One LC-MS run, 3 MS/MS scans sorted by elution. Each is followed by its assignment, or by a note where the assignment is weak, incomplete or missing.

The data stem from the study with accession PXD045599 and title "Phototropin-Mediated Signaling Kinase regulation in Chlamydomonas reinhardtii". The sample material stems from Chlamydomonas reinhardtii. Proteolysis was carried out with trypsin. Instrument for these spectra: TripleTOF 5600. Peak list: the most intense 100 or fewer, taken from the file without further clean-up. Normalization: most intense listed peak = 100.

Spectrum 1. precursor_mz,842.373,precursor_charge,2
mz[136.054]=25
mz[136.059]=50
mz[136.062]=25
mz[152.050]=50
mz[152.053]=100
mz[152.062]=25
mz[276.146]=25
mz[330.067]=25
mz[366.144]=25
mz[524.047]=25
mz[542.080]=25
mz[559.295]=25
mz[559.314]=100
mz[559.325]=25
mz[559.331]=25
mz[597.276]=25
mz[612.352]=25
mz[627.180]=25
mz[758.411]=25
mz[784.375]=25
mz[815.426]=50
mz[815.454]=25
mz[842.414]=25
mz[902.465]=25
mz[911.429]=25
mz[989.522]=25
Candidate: ADVS[Phospho]GGGASSGGAAPSVEK
P(correct): 40%
Could also be: ADVSGGGAS[Phospho]SGGAAPSVEK, 20%; something else, 40%
Labelled peaks (top candidate): 559.31 -> y5, 758.41 -> y8, 815.43 -> y9, 902.47 -> y10

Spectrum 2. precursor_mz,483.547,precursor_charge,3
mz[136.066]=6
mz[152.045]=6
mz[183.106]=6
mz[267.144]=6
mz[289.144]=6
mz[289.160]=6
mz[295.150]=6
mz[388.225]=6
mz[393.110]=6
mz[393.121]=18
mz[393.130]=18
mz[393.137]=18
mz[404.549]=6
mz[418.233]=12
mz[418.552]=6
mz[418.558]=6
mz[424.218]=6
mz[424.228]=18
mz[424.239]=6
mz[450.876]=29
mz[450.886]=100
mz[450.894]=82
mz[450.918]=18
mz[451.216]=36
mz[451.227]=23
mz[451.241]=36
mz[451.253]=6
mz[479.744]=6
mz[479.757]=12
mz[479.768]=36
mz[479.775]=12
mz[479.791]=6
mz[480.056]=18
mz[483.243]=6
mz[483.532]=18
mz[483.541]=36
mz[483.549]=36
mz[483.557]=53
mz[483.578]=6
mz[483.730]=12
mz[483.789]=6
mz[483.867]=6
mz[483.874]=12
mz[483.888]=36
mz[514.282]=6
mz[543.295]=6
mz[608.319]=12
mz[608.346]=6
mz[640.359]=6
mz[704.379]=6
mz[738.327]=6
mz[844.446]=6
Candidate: S[Phospho]RS[Phospho]PPRGYVGGR
P(correct): 85%
Could also be: something else, 15%
Labelled peaks: 289.16 -> y3, 388.23 -> y4, 393.13 -> b3-H3PO4, 450.89 -> parent-H3PO4³⁺, 451.22 -> parent-H3PO4³⁺+i, 479.77 -> y9²⁺, 483.54 -> parent³⁺, 514.28 -> y10-H3PO4²⁺, 608.32 -> y6, 844.45 -> y8-NH3

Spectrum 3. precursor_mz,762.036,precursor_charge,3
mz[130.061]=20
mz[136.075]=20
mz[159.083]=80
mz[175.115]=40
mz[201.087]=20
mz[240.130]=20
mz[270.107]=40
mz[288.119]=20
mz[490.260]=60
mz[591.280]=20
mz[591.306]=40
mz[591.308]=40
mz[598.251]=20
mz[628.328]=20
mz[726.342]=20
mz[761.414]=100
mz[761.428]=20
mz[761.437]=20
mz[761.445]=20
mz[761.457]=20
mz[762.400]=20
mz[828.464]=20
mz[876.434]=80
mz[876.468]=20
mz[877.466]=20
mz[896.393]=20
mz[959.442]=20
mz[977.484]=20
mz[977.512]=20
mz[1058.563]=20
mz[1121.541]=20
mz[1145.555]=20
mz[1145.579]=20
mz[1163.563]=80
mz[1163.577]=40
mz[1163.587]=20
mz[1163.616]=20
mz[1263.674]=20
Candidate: no peptide assigned